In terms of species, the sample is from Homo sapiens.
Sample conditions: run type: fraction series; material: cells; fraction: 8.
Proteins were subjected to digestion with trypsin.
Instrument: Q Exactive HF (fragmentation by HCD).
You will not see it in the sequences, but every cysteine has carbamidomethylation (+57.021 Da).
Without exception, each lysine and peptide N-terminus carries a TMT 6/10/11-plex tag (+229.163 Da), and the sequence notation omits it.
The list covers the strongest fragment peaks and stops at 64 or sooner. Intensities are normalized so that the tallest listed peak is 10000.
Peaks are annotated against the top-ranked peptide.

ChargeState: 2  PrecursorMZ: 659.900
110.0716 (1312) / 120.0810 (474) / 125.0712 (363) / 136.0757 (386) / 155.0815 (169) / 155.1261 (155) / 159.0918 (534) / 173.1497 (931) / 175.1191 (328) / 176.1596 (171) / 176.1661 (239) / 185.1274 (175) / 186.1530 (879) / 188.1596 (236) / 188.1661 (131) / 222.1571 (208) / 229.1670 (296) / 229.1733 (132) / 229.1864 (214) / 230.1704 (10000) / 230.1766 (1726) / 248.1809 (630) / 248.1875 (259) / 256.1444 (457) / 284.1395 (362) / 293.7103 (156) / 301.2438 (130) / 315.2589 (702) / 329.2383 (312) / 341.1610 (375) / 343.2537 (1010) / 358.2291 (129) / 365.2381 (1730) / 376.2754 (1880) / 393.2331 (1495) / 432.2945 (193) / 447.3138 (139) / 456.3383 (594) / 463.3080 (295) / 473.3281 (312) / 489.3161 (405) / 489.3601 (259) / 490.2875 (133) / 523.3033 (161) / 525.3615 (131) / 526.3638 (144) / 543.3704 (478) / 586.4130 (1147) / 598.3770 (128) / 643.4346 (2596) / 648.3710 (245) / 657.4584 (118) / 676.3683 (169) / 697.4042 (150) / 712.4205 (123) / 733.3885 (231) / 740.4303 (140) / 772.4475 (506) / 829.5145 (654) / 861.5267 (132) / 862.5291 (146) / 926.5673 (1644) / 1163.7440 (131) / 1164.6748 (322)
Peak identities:
| m/z | ion |
|---|---|
| 376.2754 | y_1 |
| 489.3601 | y_2 |
| 586.4130 | y_3 |
| 643.4346 | y_4 |
| 829.5145 | y_5 |
| 926.5673 | y_6 |
| 393.2331 | b_1 |
| 490.2875 | b_2 |
| 676.3683 | b_3 |
| 733.3885 | b_4 |
| 365.2381 | a_1 |
| 648.3710 | a_3 |
| 341.1610 | internal PWG |
| 136.0757 | imm Y |
| 159.0918 | imm W |
| 230.1704 | whole tag |
Likeliest peptide: YPWGPLK (0.99)
Modified residues: only the fixed ones
Elemental formula: C60[13C]8H101N11[15N]2O13
Calculated mass: 1317.7851 Da
Intensity explained: 58%
Cleavages seen: 6 of 6
Species: Homo sapiens
Observed mass: 1317.785 Da
Residues the ladder does not order: none